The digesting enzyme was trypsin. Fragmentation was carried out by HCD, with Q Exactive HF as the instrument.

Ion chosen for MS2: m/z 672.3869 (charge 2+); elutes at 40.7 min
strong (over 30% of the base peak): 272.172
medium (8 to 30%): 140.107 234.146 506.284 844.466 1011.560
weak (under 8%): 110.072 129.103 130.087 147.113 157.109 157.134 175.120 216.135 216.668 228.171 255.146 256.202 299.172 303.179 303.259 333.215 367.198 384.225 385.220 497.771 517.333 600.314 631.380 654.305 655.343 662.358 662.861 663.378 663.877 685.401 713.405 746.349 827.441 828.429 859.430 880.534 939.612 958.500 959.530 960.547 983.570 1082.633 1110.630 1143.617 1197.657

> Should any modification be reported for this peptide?
Yes. To be listed: propionylation on K8.

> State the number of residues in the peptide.
The peptide is 11 residues long.

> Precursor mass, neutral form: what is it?
With 1.00728 as the proton mass, (m/z − 1.00728) × 2 = 1342.759 Da.

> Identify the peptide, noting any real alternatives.
RIDTNLNK[Propionyl]VSK (probable)

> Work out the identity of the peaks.
y1: 147.113
y2: 234.146
y3: 333.215
y4: 517.333
y5: 631.380
b3: 385.220
b5: 600.314
b7: 827.441
b8: 1011.560
b8 2+: 506.284
b9: 1110.630
b10: 1197.657
y1-H2O: 129.103
y1-NH3: 130.087
y2-H2O: 216.135
b8-NH3 2+: 497.771
a8: 983.570
a9: 1082.633
precursor-H2O 2+: 663.378
precursor-NH3 2+: 663.877

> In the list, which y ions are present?
y1, y2, y3, y4 and y5.

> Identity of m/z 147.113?
m/z 147.113 is identified as y1, representing the last residue (K), charge 1+.

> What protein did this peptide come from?
Succinate dehydrogenase [ubiquinone] iron-sulfur subunit, mitochondrial (SDHB, P21912), residues 116 to 126.